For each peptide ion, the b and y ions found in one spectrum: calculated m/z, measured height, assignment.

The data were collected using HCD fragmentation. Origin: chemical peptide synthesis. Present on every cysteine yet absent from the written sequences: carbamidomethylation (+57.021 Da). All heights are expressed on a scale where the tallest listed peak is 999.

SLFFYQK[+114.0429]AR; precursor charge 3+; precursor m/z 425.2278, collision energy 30
175.1190	120	y1+
201.1234	280	b2+
246.1561	240	y2+
308.6799	20	y4++
348.1918	90	b3+
390.2116	160	y5++
463.7458	90	y6++
488.2939	440	y3+
495.2602	10	b4+
537.2800	30	y7++
616.3525	599	y4+
779.4158	999	y5+
926.4843	170	y6+

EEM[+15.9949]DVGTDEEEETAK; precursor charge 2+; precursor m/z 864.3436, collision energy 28
147.1128	20	y1+
218.1499	40	y2+
259.0925	40	b2+
319.1976	70	y3+
406.1279	50	b3+
448.2402	60	y4+
521.1548	90	b4+
577.2828	50	y5+
620.2232	90	b5+
677.2447	10	b6+
706.3254	50	y6+
735.3010	50	y13++
835.3680	60	y7+
950.3949	120	y8+
1051.4426	120	y9+
1108.4641	999	y10+
1207.5325	110	y11+
1322.5594	110	y12+
1469.5948	20	y13+

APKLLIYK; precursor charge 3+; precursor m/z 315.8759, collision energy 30
147.1128	579	y1+
169.0972	70	b2+
212.1337	20	y3++
297.1921	80	b3+
310.1761	999	y2+
389.2653	40	y6++
410.2762	310	b4+
423.2602	260	y3+
437.7917	120	y7++
523.3602	200	b5+
536.3442	130	y4+
649.4283	240	y5+
777.5233	200	y6+

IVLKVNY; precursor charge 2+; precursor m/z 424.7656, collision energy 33
182.0812	559	y1+
213.1598	480	b2+
296.1241	280	y2+
395.1925	260	y3+
523.2875	420	y4+
636.3715	999	y5+
735.4399	300	y6+

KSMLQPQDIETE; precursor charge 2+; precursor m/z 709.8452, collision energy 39
148.0604	969	y1+
216.1343	50	b2+
249.1081	999	y2+
347.1747	90	b3+
378.1507	20	y3+
460.2588	160	b4+
464.7315	20	b8++
588.3174	500	b5+
685.3702	40	b6+
831.3730	40	y7+
928.4557	360	b8+
1041.5398	50	b9+
1170.5823	30	b10+

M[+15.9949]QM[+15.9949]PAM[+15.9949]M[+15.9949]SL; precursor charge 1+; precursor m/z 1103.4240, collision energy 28
276.1013	80	b2+
423.1367	180	b3+
513.2047	90	y4+
584.2418	20	y5+
591.2265	120	b5+
681.2946	999	y6+
738.2619	80	b6+
828.3300	120	y7+
885.2973	70	b7+
972.3293	30	b8+